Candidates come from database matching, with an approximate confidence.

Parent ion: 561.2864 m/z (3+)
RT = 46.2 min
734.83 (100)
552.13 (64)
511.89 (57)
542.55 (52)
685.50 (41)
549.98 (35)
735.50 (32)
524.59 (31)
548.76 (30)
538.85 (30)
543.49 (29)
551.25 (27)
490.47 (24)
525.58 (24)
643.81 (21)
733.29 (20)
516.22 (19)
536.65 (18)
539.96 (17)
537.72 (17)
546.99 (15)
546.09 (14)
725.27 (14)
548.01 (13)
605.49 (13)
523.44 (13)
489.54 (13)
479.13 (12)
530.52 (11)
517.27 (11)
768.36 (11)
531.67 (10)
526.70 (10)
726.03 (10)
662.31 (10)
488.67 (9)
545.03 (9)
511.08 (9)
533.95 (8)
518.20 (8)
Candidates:
* NVVC[Carbamidomethyl]HDSAHGILPEK[Label:13C(6)], probability 0.30
Measured neutral mass: 1680.837 Da
Peaks accounted for: {"734.83": "y13(2+)", "685.50": "y12(2+)", "725.27": "b6", "605.49": "y5 or y11(2+)", "662.31": "y6"}

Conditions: The specimen is from Saccharomyces cerevisiae. The study looks for older proteins that are asymmetrically kept by budding yeast mother cells during division. Cells were synchronized in G1 with alpha-factor mating pheromone, then grown through one cycle while newly made proteins were labelled with a stable isotope amino acid. Mother and daughter cells were then separated and analysed in three datasets, each split into fractions. Experimental condition: material: daughter cells; treatment: alpha-factor synchronization; time: one cell cycle after G1 release; fraction: fraction 13. enzyme=trypsin. The experiment used LTQ Orbitrap as its mass spectrometer. Fragment masses are of low resolution, good to about 0.5 m/z.